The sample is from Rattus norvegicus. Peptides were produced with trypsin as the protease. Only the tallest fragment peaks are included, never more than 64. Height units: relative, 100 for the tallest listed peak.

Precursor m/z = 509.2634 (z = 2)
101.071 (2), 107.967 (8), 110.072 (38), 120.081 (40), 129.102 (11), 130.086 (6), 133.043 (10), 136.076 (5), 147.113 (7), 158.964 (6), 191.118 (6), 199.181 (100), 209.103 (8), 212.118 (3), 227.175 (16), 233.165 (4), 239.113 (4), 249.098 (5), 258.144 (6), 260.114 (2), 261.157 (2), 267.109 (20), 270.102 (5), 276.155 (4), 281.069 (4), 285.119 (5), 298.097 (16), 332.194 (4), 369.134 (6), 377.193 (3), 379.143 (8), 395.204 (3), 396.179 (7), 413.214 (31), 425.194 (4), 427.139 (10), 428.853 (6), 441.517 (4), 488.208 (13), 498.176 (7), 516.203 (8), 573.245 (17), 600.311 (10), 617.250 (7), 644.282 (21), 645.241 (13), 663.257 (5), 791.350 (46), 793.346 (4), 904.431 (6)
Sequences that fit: {"LIFAC[Carbamidomethyl]HEK": "99%"}
PTMs: carbamidomethylation on C5
Cleavages seen: 7 of 7
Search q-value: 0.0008
Species: Rattus norvegicus
Residues whose order the peaks leave open: none
Fragment assignments: 110.07 = imm. H | 120.08 = imm. F | 129.10 = y1-18 | 130.09 = y1-17 | 133.04 = imm. C(cam) | 147.11 = y1 | 199.18 = a2 | 227.18 = b2 | 239.11 = int. HE-28 | 249.10 = int. HE-18 | 258.14 = y2-18 | 267.11 = int. HE | 270.10 = int. C[Carbamidomethyl]H-28 | 276.16 = y2 | 298.10 = int. C[Carbamidomethyl]H | 369.13 = int. AC[Carbamidomethyl]H | 379.14 = int. FAC[Carbamidomethyl] | 395.20 = y3-18 | 396.18 = y6(2+) | 413.21 = y3 | 427.14 = int. C[Carbamidomethyl]HE | 498.18 = int. AC[Carbamidomethyl]HE | 516.20 = int. FAC[Carbamidomethyl]H | 573.25 = y4 | 644.28 = y5 | 791.35 = y6 | 904.43 = y7